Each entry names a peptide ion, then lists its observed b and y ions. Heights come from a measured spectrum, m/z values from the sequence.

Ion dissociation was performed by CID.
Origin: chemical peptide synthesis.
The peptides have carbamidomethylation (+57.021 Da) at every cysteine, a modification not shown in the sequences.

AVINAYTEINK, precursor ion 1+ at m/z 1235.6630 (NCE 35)
374.240:110 y3
398.240:110 b4
469.277:300 b5
503.282:380 y4
604.330:1000 y5
632.340:390 b6
733.388:150 b7
767.393:710 y6
838.430:520 y7
862.430:920 b8
952.473:650 y8
975.515:670 b9
1065.557:620 y9
1089.557:140 b10
1164.626:40 y10

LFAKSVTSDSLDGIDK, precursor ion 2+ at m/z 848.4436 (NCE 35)
261.160:50 b2
262.140:50 y2
332.197:50 b3
432.245:360 y4
460.292:80 b4
547.324:190 b5
618.801:30 y12++
646.392:200 b6
660.356:50 y6
661.335:40 b13++
682.849:230 y13++
717.877:310 b14++
747.440:460 b7
775.391:50 b15++
791.902:170 y15++
834.472:80 b8
862.415:110 y8
949.499:500 b9
1036.531:30 b10
1050.495:690 y10
1149.615:440 b11
1236.595:1000 y12
1264.642:330 b12
1321.663:20 b13
1364.690:70 y13
1434.747:110 b14
1435.728:130 y14
1549.774:120 b15

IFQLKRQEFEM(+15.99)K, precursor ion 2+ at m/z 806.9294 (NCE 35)
261.160:50 b2
389.218:370 b3
457.782:10 b7++
556.282:30 y8++
570.259:70 y4
595.838:20 b9++
612.824:110 y9++
660.359:30 b10++
676.853:210 y10++
699.302:10 y5
733.877:820 b11++
750.387:40 y11++
786.498:30 b6
827.360:10 y6
1043.600:110 b8
1111.556:20 y8
1190.668:10 b9
1224.641:1000 y9
1352.699:100 y10
1466.746:10 b11

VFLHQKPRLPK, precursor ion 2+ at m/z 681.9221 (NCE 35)
244.166:50 y2
247.144:60 b2
357.250:30 y3
360.228:10 b3
425.750:30 b7++
497.287:220 b4
502.312:510 y8++
503.801:60 b8++
513.351:40 y4
558.854:430 y9++
560.343:100 b9++
608.869:130 b10++
610.404:1000 y5
625.346:430 b5
632.388:180 y10++
738.498:610 y6
753.441:300 b6
850.493:50 b7
866.557:500 y7
1003.616:230 y8
1006.594:70 b8
1116.700:40 y9
1119.679:170 b9

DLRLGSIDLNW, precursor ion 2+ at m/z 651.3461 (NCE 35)
205.097:150 y1
229.118:40 b2
319.140:450 y2
385.219:200 b3
432.224:110 y3
435.738:60 b8++
492.280:110 b9++
498.303:180 b4
537.291:40 y9++
547.251:350 y4
549.301:470 b10++
555.325:170 b5
593.833:70 y10++
642.357:620 b6
660.335:40 y5
747.367:90 y6
755.441:930 b7
804.389:130 y7
870.468:460 b8
917.473:200 y8
983.552:1000 b9
1073.574:70 y9
1097.595:980 b10

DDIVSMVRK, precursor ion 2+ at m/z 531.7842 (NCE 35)
231.061:50 b2
303.214:60 y2
310.681:30 y5++
344.145:410 b3
360.215:120 y6++
402.282:120 y3
416.757:550 y7++
443.214:110 b4
458.731:20 b8++
474.271:410 y8++
620.355:1000 y5
661.286:20 b6
719.423:620 y6
760.355:10 b7
832.507:20 y7
916.456:100 b8

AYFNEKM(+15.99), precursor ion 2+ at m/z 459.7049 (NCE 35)
166.053:60 y1
235.108:330 b2
294.148:30 y2
342.655:120 y5++
382.176:100 b3
423.191:50 y3
424.186:90 y6++
496.219:20 b4
537.234:240 y4
625.262:40 b5
684.302:1000 y5
753.357:60 b6

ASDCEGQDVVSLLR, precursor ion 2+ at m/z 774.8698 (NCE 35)
288.203:100 y2
401.287:120 y3
434.134:30 b4
488.319:1000 y4
563.177:100 b5
587.388:460 y5
620.198:40 b6
638.322:160 y11++
686.456:160 y6
695.835:140 y12++
739.351:40 y13++
748.257:120 b7
801.483:300 y7
863.284:90 b8
929.541:90 y8
962.352:200 b9
986.563:490 y9
1061.420:430 b10
1115.605:150 y10
1148.452:50 b11
1261.536:60 b12
1275.636:20 y11
1374.621:100 b13

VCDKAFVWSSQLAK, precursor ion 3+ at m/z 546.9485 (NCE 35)
218.150:60 y2
260.106:110 b2
273.666:30 y5++
317.182:40 y6++
331.234:50 y3
361.171:80 b6++
375.133:30 b3
410.705:920 b7++
459.293:160 y4
503.228:40 b4
503.744:460 b8++
533.290:110 y9++
568.809:10 y10++
574.265:50 b5
590.776:10 b10++
633.357:1000 y6
654.806:40 b11++
690.370:500 y12++
711.348:70 b12++
721.334:320 b6
746.866:190 b13++
770.385:550 y13++
819.436:780 y7
820.402:850 b7
918.504:70 y8
1006.482:40 b8